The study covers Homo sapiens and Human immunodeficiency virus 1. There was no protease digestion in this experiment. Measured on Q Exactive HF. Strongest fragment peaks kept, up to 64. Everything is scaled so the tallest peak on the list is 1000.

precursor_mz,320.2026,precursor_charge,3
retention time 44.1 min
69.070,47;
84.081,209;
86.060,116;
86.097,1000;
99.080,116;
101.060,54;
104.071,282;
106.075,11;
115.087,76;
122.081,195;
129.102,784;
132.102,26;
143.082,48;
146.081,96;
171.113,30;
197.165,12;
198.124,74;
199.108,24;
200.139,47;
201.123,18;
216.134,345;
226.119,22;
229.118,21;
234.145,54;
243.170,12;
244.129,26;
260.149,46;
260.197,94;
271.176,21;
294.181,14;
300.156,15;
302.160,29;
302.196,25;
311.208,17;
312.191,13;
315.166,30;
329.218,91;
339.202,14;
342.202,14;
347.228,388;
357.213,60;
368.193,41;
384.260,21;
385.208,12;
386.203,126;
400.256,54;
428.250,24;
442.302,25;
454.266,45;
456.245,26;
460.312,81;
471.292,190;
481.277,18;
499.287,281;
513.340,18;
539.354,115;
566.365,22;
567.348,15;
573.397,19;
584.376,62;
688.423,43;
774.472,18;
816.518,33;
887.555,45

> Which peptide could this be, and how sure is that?
- AAKDLISKL, probability 99%

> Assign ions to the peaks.
86.10,immonium L/I
347.23,y(3)
216.13,int. SK
499.29,b(5)
84.08,immonium K-NH3
471.29,a(5)
386.20,b(4)
260.20,y(2)
329.22,y(3)-H2O
460.31,y(4)
115.09,a(2)
198.12,int. SK-H2O
357.21,int. KDL
143.08,b(2)
200.14,int. AK
887.56,y(8)
688.42,y(6)
368.19,b(4)-H2O
816.52,y(7)
315.17,int. AKD
244.13,int. KD
132.10,y(1)
442.30,y(4)-H2O
428.25,int. AKDL
229.12,int. DL
271.18,b(3)
573.40,y(5)
201.12,int. IS
481.28,b(5)-H2O
342.20,int. DLI
243.17,y(2)-NH3

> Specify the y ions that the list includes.
y1, y2, y3, y4, y5, y6, y7 and y8.

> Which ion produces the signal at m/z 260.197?
The signal at m/z 260.197 is annotated y(2): the last 2 residues (KL), charge 1+.

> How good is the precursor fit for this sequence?
Error in ppm: +0.1 (calculated m/z 320.2026).

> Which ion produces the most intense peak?
The ion immonium L/I gives the peak at m/z 86.097; it corresponds to the immonium ion of leucine or isoleucine.